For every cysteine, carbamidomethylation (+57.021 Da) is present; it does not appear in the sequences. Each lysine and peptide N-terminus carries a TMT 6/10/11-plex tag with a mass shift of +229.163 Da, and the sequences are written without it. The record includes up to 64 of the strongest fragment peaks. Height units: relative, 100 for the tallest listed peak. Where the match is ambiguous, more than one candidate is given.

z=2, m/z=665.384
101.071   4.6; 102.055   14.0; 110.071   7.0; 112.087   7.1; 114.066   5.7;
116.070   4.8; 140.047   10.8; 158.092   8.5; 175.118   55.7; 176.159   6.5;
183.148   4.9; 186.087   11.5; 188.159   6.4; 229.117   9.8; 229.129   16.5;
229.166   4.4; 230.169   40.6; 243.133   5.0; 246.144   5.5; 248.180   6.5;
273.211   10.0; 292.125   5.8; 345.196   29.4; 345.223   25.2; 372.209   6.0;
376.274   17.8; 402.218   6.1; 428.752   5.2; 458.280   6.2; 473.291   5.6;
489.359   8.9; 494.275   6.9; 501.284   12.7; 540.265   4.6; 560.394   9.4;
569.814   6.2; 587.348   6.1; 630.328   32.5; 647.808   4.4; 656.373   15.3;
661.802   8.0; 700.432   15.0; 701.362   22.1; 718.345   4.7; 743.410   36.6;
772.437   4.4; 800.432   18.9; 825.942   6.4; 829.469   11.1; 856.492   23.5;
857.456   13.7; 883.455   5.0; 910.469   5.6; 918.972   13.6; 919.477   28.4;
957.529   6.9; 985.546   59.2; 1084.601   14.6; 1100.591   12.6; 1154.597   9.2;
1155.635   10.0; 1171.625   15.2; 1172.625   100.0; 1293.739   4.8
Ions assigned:
| m/z | ion |
|---|---|
| 985.546 | b(7) |
| 175.118 | y(1) |
| 230.169 | whole tag |
| 743.410 | b(5) |
| 630.328 | b(4) |
| 345.196 | b(1) |
| 345.223 | y(3) |
| 856.492 | b(6) |
| 229.129 | y(2)-NH3 |
| 656.373 | parent-H2O++ |
| 700.432 | y(6) |
| 1084.601 | b(8) |
| 102.055 | immonium E |
| 501.284 | b(3) |
| 829.469 | y(7) |
| 1155.635 | b(9) |
| 229.117 | internal VE |
| 158.092 | y(1)-NH3 |
| 112.087 | immonium R-NH3 |
| 402.218 | b(2) |
| 587.348 | y(5) |
| 473.291 | a(3) |
| 243.133 | internal EL |
Top hit: DGVELLEVAR
Confidence in the match: 0.99
Close rivals: nothing close
Modified residues: only the fixed ones
Molecular formula: C55[13C]4H101N14[15N]O19
Bond coverage: 9 of 9
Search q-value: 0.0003
Species: Nematostella vectensis

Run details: Source species: Nematostella vectensis. Recorded for this sample: material: decellularized mesoglea (extracellular matrix). Digestion of the proteins employed trypsin. MS used: Q Exactive.